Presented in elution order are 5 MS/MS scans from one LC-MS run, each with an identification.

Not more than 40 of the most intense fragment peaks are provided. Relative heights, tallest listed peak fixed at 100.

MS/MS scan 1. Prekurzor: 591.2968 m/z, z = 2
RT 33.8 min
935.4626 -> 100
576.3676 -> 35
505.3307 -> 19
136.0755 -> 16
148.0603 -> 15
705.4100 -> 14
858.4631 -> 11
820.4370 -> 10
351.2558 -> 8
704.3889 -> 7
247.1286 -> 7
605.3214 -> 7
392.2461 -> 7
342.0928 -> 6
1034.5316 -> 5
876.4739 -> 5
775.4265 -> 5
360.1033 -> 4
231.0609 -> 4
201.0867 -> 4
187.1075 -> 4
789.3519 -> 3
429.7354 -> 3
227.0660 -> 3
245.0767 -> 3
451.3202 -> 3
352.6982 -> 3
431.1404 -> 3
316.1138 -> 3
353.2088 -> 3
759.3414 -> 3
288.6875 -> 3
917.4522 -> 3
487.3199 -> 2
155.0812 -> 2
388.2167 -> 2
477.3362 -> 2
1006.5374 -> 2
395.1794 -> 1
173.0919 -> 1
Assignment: [TMTpro]-SLAEDDVE [firm]
From protein: Mitochondrial import receptor subunit TOM20 homolog (Tomm20, Q9DCC8)
Order taken from the database: none
Ion assignments: 148.0603 = y1 | 247.1286 = y2 | 392.2461 = b1 | 505.3307 = b2 | 576.3676 = b3 | 705.4100 = b4 | 820.4370 = b5 | 935.4626 = b6 | 1034.5316 = b7 | 487.3199 = b2-H2O | 917.4522 = b6-H2O | 477.3362 = a2 | 1006.5374 = a7 | 173.0919 = int. AE-CO | 201.0867 = int. AE | 227.0660 = int. ED-H2O | 231.0609 = int. DD | 245.0767 = int. ED | 316.1138 = int. AED | 342.0928 = int. EDD-H2O | 360.1033 = int. EDD | 431.1404 = int. AEDD

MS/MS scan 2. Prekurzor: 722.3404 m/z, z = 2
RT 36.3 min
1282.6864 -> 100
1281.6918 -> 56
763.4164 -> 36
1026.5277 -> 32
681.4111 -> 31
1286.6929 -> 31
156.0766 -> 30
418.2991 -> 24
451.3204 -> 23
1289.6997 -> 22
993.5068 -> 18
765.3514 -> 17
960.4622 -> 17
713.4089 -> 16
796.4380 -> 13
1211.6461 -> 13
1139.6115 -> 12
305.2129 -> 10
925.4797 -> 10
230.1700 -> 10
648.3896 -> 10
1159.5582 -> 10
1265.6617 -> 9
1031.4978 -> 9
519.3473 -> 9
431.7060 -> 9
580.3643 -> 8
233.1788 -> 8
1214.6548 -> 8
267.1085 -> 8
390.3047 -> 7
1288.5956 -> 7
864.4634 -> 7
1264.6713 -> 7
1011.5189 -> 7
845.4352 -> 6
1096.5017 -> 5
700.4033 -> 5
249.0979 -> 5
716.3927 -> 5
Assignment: [TMTpro]-YTFEDAQEH [good]
Order taken from the database: Y1-F3
Ion assignments: 156.0766 = y1 | 716.3927 = b3 | 845.4352 = b4 | 960.4622 = b5 | 1031.4978 = b6 | 1159.5582 = b7 | 1288.5956 = b8 | 267.1085 = y2-H2O | 305.2129 = cleaved tag

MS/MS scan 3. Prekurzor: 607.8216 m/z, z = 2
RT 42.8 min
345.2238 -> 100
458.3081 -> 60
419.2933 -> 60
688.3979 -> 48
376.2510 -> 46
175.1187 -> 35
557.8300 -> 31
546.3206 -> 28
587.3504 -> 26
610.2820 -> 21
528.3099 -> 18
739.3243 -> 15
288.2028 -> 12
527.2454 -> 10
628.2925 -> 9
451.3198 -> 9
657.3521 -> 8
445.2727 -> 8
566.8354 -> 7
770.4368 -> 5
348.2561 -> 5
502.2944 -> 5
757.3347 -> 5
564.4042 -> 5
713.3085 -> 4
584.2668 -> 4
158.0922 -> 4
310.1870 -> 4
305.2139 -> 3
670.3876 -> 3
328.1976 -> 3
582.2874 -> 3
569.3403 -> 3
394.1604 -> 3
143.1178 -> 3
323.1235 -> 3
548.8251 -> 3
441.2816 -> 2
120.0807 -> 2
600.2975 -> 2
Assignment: [TMTpro]-AC[Trioxidation]TELGIR [good]
Order taken from the database: none
Ion assignments: 175.1187 = y1 | 288.2028 = y2 | 345.2238 = y3 | 458.3081 = y4 | 587.3504 = y5 | 688.3979 = y6 | 376.2510 = b1 | 527.2454 = b2 | 628.2925 = b3 | 757.3347 = b4 | 158.0922 = y1-NH3 | 328.1976 = y3-NH3 | 441.2816 = y4-NH3 | 569.3403 = y5-H2O | 670.3876 = y6-H2O | 610.2820 = b3-H2O | 739.3243 = b4-H2O | 348.2561 = a1 | 600.2975 = a3 | 305.2139 = cleaved tag

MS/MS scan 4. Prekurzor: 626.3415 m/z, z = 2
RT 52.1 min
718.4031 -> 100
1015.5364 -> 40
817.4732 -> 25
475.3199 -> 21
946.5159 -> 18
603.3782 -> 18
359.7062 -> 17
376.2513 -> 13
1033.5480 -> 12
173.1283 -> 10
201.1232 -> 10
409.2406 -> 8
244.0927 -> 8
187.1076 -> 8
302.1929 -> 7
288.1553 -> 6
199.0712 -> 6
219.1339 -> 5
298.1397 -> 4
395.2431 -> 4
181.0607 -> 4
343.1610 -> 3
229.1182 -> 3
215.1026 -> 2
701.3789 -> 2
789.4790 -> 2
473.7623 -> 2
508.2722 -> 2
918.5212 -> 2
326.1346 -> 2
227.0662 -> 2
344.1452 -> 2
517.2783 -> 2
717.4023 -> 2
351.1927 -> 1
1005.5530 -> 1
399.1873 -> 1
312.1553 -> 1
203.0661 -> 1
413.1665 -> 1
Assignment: [TMTpro]-AVQDVESLS [firm]
From protein: E3 ubiquitin-protein ligase RNF14 (Rnf14, Q9JI90)
Order taken from the database: L8-S9
Ion assignments: 219.1339 = y2 | 376.2513 = b1 | 475.3199 = b2 | 603.3782 = b3 | 718.4031 = b4 | 817.4732 = b5 | 946.5159 = b6 | 1033.5480 = b7 | 201.1232 = y2-H2O | 288.1553 = y3-H2O | 701.3789 = b4-NH3 | 1015.5364 = b7-H2O | 789.4790 = a5 | 918.5212 = a6 | 1005.5530 = a7 | 187.1076 = int. DV-CO | 215.1026 = int. DV | 229.1182 = int. VE | 244.0927 = int. QD | 326.1346 = int. DVE-H2O | 343.1610 = int. VQD | 344.1452 = int. DVE

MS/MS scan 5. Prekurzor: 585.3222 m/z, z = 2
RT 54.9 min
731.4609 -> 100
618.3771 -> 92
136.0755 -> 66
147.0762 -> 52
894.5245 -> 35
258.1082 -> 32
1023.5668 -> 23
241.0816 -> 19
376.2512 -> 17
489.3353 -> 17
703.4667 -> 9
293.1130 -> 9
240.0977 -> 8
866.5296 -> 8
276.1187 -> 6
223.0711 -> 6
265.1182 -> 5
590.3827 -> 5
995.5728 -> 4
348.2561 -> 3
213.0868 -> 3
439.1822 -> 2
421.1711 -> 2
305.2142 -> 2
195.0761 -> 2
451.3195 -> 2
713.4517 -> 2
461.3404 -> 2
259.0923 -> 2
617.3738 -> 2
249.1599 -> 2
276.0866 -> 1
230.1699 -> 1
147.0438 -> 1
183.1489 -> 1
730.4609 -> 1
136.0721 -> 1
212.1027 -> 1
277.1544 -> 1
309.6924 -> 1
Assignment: [TMTpro]-AIEIYEQ [good]; [TMTpro]-ALELYEQ [speculative]
The sequence fits with Ile and with Leu.
Order taken from the database: none
Ion assignments for the leading candidate: 147.0762 = y1 | 276.1187 = y2 | 439.1822 = y3 | 376.2512 = b1 | 489.3353 = b2 | 618.3771 = b3 | 731.4609 = b4 | 894.5245 = b5 | 1023.5668 = b6 | 258.1082 = y2-H2O | 259.0923 = y2-NH3 | 421.1711 = y3-H2O | 713.4517 = b4-H2O | 348.2561 = a1 | 461.3404 = a2 | 590.3827 = a3 | 703.4667 = a4 | 866.5296 = a5 | 995.5728 = a6 | 249.1599 = int. IY-CO | 265.1182 = int. YE-CO | 277.1544 = int. IY | 293.1130 = int. YE | 136.0755 = immonium Y | 305.2142 = cleaved tag

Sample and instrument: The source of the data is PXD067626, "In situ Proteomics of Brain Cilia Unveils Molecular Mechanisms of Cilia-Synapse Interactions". Species of origin: Mus musculus. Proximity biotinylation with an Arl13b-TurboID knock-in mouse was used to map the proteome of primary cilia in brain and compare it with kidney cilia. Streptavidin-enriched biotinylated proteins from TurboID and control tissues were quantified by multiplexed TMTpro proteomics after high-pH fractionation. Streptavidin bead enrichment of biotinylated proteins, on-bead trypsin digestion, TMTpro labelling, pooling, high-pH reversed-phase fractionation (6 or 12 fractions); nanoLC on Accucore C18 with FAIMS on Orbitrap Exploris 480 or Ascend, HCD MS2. The protease here was trypsin. Fragmentation was carried out by HCD.